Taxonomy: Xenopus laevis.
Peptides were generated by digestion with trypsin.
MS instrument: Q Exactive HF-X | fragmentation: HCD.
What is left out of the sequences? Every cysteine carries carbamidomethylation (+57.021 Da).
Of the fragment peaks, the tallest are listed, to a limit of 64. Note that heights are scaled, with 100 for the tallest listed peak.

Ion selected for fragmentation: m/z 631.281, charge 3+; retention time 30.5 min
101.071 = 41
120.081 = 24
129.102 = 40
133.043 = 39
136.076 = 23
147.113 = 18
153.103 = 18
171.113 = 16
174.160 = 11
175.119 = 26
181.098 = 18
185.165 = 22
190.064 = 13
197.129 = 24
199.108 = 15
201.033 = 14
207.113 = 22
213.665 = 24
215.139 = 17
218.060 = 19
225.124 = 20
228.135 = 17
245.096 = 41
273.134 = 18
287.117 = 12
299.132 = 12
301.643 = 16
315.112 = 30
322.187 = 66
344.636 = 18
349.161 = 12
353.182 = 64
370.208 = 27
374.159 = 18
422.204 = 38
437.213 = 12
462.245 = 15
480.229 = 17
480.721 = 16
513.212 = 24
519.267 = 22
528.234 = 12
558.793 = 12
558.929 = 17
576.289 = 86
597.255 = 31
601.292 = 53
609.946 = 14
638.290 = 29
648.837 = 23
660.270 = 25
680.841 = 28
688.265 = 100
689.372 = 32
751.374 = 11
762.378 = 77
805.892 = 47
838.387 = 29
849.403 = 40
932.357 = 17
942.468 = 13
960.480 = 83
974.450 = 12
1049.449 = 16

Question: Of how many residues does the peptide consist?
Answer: Residue count: 16.

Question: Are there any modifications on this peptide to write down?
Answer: Yes, it has oxidation on M8.

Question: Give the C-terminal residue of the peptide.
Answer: Arginine (R).

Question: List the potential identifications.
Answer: RGCPGCPM[Oxidation]PTPLDDFR
Conf.: confident, 99%

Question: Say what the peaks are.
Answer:
ion	m/z
imm(F)	120.081
imm(C(cam))	133.043
y_1	175.119
GCP internal	315.112
y_2	322.187
b_6 2+	344.636
b_3	374.159
y_3	437.213
b_5	528.234
prec-CH4SO 3+	609.946
a_6	660.270
b_6	688.265
y_6	762.378
b_8	932.357
y_8-H2O	942.468
y_8	960.480

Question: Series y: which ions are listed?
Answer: y1, y2, y3, y6 and y8.

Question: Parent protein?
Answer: Fetuin-B (fetub.L, A0A1L8GA27), residues 146 to 161.